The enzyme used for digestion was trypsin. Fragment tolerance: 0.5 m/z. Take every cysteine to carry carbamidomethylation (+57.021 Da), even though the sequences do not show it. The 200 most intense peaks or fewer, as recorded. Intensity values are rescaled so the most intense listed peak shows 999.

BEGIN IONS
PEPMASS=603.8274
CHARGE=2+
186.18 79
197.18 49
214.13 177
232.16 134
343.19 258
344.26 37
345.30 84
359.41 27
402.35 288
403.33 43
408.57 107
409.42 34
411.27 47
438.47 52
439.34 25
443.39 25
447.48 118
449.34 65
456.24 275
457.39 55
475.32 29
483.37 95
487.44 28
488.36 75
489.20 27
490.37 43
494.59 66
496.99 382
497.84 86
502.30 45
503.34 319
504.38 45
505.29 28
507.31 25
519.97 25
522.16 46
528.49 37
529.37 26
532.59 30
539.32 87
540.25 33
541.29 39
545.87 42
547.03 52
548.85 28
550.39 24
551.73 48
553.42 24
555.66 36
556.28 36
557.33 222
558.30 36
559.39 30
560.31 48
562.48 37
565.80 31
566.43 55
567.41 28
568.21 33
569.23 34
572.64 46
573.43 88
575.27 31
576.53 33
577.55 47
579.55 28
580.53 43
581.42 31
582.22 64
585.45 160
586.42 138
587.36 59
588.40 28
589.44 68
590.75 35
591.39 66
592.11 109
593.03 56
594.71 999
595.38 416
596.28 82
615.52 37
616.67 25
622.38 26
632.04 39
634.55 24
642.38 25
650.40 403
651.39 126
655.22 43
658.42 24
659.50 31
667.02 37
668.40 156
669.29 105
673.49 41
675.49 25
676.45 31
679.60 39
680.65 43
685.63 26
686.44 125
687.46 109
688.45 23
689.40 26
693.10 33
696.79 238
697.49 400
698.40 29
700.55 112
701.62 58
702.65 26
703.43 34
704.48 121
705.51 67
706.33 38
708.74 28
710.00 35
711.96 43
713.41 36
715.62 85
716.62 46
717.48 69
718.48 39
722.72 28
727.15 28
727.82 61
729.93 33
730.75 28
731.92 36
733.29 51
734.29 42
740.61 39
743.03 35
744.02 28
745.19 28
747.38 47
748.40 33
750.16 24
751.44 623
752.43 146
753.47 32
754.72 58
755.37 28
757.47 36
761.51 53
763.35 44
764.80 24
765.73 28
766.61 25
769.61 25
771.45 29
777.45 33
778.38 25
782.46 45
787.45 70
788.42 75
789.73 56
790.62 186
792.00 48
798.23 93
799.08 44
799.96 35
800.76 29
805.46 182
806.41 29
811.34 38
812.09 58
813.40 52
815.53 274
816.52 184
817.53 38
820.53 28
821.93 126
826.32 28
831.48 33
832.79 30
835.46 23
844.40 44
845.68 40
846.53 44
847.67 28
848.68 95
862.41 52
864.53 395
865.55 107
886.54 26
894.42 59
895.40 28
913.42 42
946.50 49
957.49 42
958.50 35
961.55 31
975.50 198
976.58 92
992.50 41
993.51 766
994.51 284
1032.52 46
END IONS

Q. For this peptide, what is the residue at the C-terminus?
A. Arginine, symbol R.

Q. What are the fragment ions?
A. 186.18: a(2), 214.13: b(2), 232.16: y(2), 343.19: b(3), 345.30: y(3), 402.35: y(4), 403.33: y(4) iso1, 456.24: b(4), 457.39: b(4) iso1, 503.34: y(5), 504.38: y(5) iso1, 539.32: b(5)-H2O, 557.33: b(5), 558.30: b(5) iso1, 594.71: precursor-H2O++, 650.40: y(6), 651.39: y(6) iso1, 686.44: b(6)-H2O, 704.48: b(6), 705.51: b(6) iso1, 751.44: y(7), 752.43: y(7) iso1, 787.45: b(7)-H2O, 788.42: b(7)-NH3, 805.46: b(7), 806.41: b(7) iso1, 864.53: y(8), 865.55: y(8) iso1, 957.49: b(9)-H2O, 975.50: b(9), 993.51: y(9), 994.51: y(9) iso1, 1032.52: b(10)

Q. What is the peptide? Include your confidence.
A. {"NVELTFTGIGR": "secure"}